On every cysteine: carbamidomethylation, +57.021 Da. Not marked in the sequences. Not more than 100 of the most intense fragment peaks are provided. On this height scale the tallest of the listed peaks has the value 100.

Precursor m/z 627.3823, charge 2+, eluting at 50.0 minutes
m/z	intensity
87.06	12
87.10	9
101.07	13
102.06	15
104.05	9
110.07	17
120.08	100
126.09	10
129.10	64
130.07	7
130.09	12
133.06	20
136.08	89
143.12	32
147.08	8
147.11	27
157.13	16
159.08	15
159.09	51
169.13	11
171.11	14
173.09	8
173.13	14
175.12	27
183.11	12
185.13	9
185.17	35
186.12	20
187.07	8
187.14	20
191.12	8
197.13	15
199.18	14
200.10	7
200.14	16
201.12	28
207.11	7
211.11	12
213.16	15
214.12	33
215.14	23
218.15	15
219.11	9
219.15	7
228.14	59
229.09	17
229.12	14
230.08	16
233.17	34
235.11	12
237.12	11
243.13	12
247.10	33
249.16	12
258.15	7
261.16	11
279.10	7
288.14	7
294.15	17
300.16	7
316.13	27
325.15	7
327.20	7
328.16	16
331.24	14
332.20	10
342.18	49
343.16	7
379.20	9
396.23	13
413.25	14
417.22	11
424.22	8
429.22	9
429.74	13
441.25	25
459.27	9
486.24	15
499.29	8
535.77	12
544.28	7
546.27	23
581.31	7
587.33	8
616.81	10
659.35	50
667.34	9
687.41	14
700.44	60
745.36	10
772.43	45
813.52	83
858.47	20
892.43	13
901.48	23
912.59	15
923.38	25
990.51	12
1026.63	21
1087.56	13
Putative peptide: INNVLGQALLAK 0.99
Formula: C56H100N16O16 | Calculated mass: 1252.7503 Da | Error: -0.2 ppm | Bond coverage: 7 of 11 | Neutral mass: 1252.750 Da | Stretches of unproven order: I1-N2, G6-L9
Marked peaks: 813.52 (y8) | 129.10 (y1-18) | 700.44 (y7) | 228.14 (b2) | 342.18 (b3) | 201.12 (y2-17) | 147.11 (y1) | 441.25 (b4) | 1026.63 (y10) | 200.14 (a2) | 328.16 (internal NNV) | 912.59 (y9) | 218.15 (y2) | 413.25 (a4) | 331.24 (y3) | 101.07 (imm Q) | 130.09 (y1-17) | 87.06 (imm N) | 211.11 (b2-17) | 424.22 (b4-17) | 325.15 (b3-17) | 327.20 (internal NVL)

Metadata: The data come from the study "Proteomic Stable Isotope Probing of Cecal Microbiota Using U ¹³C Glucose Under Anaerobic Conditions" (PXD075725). Sample conditions: organism: mouse cecal microbiota; treatment: 100% U-13C glucose labelling; medium: deoxygenated M9 medium with 0.3 g/L sodium thioglycolate; setting: anaerobic incubation. Proteins were proteolysed with trypsin. Instrument: Orbitrap Fusion Lumos, HCD.